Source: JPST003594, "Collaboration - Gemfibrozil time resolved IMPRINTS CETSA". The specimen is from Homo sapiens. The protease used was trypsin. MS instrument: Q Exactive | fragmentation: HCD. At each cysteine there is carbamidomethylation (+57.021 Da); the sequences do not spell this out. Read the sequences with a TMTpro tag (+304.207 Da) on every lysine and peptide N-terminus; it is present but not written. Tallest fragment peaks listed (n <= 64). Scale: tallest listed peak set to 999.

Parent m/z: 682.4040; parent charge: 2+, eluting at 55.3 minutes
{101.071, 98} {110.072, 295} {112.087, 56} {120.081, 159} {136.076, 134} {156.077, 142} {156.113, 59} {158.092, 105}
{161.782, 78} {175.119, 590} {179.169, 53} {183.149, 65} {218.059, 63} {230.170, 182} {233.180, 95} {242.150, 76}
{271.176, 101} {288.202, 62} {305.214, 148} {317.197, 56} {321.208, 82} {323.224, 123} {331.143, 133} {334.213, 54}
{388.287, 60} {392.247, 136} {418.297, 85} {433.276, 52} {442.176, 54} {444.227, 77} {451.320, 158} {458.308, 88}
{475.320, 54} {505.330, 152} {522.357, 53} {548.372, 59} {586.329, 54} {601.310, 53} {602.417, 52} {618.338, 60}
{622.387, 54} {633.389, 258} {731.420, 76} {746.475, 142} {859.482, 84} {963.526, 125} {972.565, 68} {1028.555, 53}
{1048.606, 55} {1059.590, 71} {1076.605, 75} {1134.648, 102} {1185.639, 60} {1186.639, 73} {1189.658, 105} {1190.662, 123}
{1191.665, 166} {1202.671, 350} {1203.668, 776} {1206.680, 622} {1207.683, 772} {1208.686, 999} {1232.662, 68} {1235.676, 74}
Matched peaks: 101.071 -> Q immonium | 112.087 -> R-NH3 immonium | 158.092 -> y1-NH3 | 175.119 -> y1 | 271.176 -> y2-NH3 | 288.202 -> y2 | 305.214 -> tag ion | 331.143 -> int(LCG) | 392.247 -> b1 | 444.227 -> int(LCGL) | 458.308 -> y4 | 505.330 -> b2 | 601.310 -> y5-NH3 | 618.338 -> y5 | 633.389 -> b3 | 731.420 -> y6 | 746.475 -> b4 | 859.482 -> y7 | 963.526 -> b6 | 972.565 -> y8 | 1059.590 -> b7-NH3 | 1076.605 -> b7
Sequence: SIQLCGLIR - firm
PTMs: only the fixed ones
Formula: C53[13C]7H107N15[15N]2O16S
Bonds covered: 8 of 8
Protein's organism: Homo sapiens
Specificity: one end was not made by the enzyme
Stretches of unproven order: none